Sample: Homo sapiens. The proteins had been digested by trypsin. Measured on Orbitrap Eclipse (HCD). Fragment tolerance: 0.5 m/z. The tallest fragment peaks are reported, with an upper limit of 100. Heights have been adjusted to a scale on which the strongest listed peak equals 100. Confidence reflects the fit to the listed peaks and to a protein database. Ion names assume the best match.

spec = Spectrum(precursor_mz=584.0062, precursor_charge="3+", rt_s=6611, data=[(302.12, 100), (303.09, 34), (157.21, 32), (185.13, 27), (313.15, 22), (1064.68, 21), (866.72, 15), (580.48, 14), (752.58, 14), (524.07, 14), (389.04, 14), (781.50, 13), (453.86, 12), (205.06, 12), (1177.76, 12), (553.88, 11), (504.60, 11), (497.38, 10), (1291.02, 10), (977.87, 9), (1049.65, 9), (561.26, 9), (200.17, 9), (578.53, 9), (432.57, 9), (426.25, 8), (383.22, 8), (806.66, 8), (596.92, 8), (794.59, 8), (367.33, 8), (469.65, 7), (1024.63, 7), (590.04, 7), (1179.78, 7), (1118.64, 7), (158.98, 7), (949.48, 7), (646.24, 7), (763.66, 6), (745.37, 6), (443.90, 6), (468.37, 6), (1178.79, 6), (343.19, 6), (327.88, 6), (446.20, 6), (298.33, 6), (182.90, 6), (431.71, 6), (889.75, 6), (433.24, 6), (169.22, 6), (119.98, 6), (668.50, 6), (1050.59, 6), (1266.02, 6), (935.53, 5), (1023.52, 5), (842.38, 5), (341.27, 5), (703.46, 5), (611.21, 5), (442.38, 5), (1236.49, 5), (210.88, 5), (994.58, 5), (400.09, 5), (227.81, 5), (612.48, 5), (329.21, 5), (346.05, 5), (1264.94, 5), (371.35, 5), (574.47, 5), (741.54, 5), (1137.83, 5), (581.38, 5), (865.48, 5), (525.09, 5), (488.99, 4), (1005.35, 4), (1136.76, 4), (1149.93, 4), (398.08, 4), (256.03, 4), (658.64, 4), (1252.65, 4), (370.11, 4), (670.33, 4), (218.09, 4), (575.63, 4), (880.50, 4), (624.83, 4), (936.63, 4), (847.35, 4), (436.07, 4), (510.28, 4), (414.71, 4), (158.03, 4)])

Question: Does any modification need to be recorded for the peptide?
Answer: Modifications to report: none.

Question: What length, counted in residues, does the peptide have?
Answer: It has 16 residues.

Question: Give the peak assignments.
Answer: {"y1": 205.06, "y2": 302.12, "y3": 389.04, "b2": 185.13, "b3": 313.15, "b4": 426.25, "b5": 497.38, "b7": 781.50, "b10": 1064.68, "b11": 1177.76, "b12": 1291.02, "b10-H2O^2": 524.07, "b11-H2O^2": 580.48, "a2": 157.21, "W immonium": 158.98, "b11 iso1": 1178.79}

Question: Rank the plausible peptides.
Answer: ALQLAQRPVSLLASPW - 99%